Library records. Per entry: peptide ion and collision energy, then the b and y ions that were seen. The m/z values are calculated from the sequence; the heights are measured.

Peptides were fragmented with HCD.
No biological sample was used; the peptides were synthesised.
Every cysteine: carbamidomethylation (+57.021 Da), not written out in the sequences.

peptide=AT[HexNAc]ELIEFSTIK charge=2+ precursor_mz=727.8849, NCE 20
```
147.113, 120 "y1"
260.197, 30 "y2"
361.245, 210 "y3"
376.171, 40 "b2"
448.277, 290 "y4"
505.214, 20 "b3"
540.303, 280 "y9++"
595.345, 360 "y5"
724.388, 999 "y6"
837.472, 809 "y7"
950.556, 370 "y8"
1079.598, 410 "y9"
```

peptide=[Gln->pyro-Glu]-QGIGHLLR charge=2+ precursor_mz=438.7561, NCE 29
```
169.061, 20 "b2"
175.119, 460 "y1"
269.677, 739 "y4++"
282.145, 140 "b3"
288.203, 619 "y2"
298.187, 859 "y5++"
339.166, 30 "b4"
354.729, 160 "y6++"
383.240, 50 "y7++"
401.287, 999 "y3"
476.225, 519 "b5"
538.346, 270 "y4"
589.309, 180 "b6"
595.367, 350 "y5"
702.393, 70 "b7"
```

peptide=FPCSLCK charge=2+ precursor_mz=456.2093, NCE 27
```
147.113, 30 "y1"
245.128, 40 "b2"
307.143, 40 "y2"
334.149, 30 "y5++"
382.675, 999 "y6++"
405.159, 20 "b3"
420.228, 20 "y3"
507.260, 80 "y4"
667.290, 240 "y5"
764.343, 220 "y6"
```

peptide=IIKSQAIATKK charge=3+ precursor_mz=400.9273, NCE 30
```
147.113, 240 "y1"
224.150, 50 "y4++"
227.175, 160 "b2"
275.208, 230 "y2"
280.692, 70 "y5++"
321.203, 60 "b6++"
376.255, 240 "y3"
423.756, 90 "y8++"
447.293, 949 "y4"
487.803, 999 "y9++"
544.345, 729 "y10++"
560.377, 310 "y5"
570.361, 50 "b5"
631.414, 180 "y6"
641.398, 320 "b6"
759.472, 80 "y7"
846.504, 699 "y8"
974.599, 20 "y9"
```

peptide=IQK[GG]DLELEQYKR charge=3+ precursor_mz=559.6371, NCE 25
```
175.119, 50 "y1"
242.150, 190 "b2"
297.672, 50 "y4++"
362.193, 40 "y5++"
418.735, 130 "y6++"
466.277, 70 "y3"
483.256, 40 "y7++"
484.288, 30 "b3"
539.798, 80 "y8++"
542.288, 30 "b8++"
594.336, 100 "y4"
597.312, 160 "y9++"
718.381, 999 "y10++"
723.378, 140 "y5"
782.410, 350 "y11++"
836.462, 70 "y6"
841.441, 100 "b6"
954.525, 40 "b7"
965.505, 40 "y7"
```

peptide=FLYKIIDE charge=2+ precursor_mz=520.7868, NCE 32
```
148.060, 340 "y1"
261.160, 420 "b2"
263.087, 509 "y2"
376.171, 60 "y3"
424.223, 70 "b3"
489.255, 130 "y4"
552.318, 90 "b4"
617.350, 260 "y5"
665.402, 260 "b5"
778.486, 90 "b6"
780.414, 999 "y6"
893.513, 210 "b7"
```

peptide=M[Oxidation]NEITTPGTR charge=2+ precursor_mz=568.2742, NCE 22
```
175.119, 20 "y1"
262.086, 360 "b2"
333.188, 20 "y3"
391.128, 529 "b3"
430.241, 699 "y4"
504.212, 450 "b4"
531.289, 310 "y5"
605.260, 120 "b5"
632.336, 999 "y6"
706.308, 130 "b6"
745.420, 609 "y7"
874.463, 260 "y8"
961.430, 10 "b9"
988.506, 50 "y9"
```

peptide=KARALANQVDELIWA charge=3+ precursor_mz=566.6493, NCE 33
```
200.139, 20 "b2"
276.134, 679 "y2"
356.240, 20 "b3"
363.224, 10 "b7++"
389.218, 20 "y3"
427.254, 130 "b8++"
476.788, 140 "b9++"
534.301, 440 "b10++"
540.362, 50 "b5"
598.823, 999 "b11++"
611.399, 50 "b6"
655.365, 819 "b12++"
711.907, 270 "b13++"
725.442, 50 "b7"
853.500, 80 "b8"
952.569, 60 "b9"
1067.596, 50 "b10"
1196.638, 100 "b11"
1309.722, 100 "b12"
```

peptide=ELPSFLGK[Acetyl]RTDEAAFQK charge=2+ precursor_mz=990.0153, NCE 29
```
147.113, 80 "y1"
243.134, 70 "b2"
275.171, 140 "y2"
422.240, 210 "y3"
493.277, 120 "y4"
564.314, 80 "y5"
687.371, 20 "b6"
693.357, 130 "y6"
743.880, 50 "b13++"
776.910, 60 "y13++"
779.399, 30 "b14++"
868.952, 999 "y15++"
909.431, 30 "y8"
925.494, 120 "y16++"
1065.532, 30 "y9"
1286.674, 120 "b11"
1292.659, 110 "y11"
1405.743, 50 "y12"
1415.717, 80 "b12"
1486.754, 70 "b13"
1557.791, 150 "b14"
1639.844, 30 "y14"
1704.859, 130 "b15"
1736.897, 30 "y15"
1832.918, 30 "b16"
```

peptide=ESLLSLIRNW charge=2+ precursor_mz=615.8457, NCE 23
```
205.097, 90 "y1"
217.082, 70 "b2"
319.140, 130 "y2"
330.166, 270 "b3"
443.250, 170 "b4"
451.266, 40 "y7++"
475.241, 350 "y3"
507.808, 50 "y8++"
513.801, 20 "b9++"
530.282, 60 "b5"
551.324, 10 "y9++"
588.325, 430 "y4"
643.366, 70 "b6"
701.409, 320 "y5"
756.450, 50 "b7"
788.441, 999 "y6"
901.525, 340 "y7"
912.551, 140 "b8"
1014.609, 80 "y8"
1026.594, 100 "b9"
```

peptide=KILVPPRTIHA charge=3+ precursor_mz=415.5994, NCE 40
```
227.114, 227 "y2"
242.186, 45 "b2"
340.198, 23 "y3"
347.703, 68 "y6++"
355.270, 45 "b3"
396.230, 568 "y7++"
441.246, 23 "y4"
445.764, 23 "y8++"
454.339, 23 "b4"
558.848, 23 "y10++"
578.372, 23 "b10++"
597.347, 68 "y5"
694.399, 431 "y6"
791.452, 999 "y7"
890.521, 136 "y8"
1003.605, 45 "y9"
```

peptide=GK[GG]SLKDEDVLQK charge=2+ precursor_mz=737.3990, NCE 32
```
147.113, 400 "y1"
275.171, 519 "y2"
300.167, 430 "b2"
387.199, 250 "b3"
388.255, 430 "y3"
487.324, 360 "y4"
494.241, 450 "b8++"
500.283, 260 "b4"
543.775, 290 "b9++"
708.888, 519 "y11++"
846.420, 390 "y7"
974.515, 609 "y8"
987.474, 769 "b8"
1086.543, 859 "b9"
1087.599, 470 "y9"
1174.631, 589 "y10"
1199.627, 999 "b10"
```